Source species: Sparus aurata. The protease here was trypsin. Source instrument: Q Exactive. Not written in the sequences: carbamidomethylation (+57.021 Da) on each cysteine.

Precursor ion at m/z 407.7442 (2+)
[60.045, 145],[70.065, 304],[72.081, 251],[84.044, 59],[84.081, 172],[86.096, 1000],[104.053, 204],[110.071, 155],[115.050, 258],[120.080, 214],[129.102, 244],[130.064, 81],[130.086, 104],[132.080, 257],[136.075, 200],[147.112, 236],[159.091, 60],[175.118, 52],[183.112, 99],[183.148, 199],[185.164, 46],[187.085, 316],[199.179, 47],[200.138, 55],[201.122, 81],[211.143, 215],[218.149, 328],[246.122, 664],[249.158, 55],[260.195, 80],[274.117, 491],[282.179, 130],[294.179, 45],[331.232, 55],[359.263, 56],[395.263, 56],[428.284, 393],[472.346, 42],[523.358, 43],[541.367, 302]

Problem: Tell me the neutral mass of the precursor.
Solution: 813.474 Da; that is (m/z − 1.00728) times 2.

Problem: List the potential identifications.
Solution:
#1 SWLPIAK, probability 99%

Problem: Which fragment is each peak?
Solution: 60.05: a_1, 70.07: immonium P, 84.08: immonium K-NH3, 86.10: immonium L/I, 129.10: y_1-H2O, 130.09: y_1-NH3, 147.11: y_1, 159.09: immonium W, 183.15: LP-CO internal, 200.14: y_2-H2O, 201.12: y_2-NH3, 211.14: LP internal, 218.15: y_2, 246.12: a_2, 274.12: b_2, 282.18: PIA internal, 331.23: y_3, 395.26: LPIA internal, 428.28: y_4, 541.37: y_5

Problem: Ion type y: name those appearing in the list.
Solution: y1, y2, y3, y4 and y5.

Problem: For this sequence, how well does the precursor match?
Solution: The expected m/z is 407.7447, making the error -1.3 ppm.

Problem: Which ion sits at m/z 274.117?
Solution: The identity of the m/z 274.117 peak is b_2: the first 2 residues (SW), charge 1+.

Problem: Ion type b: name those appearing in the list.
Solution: b2.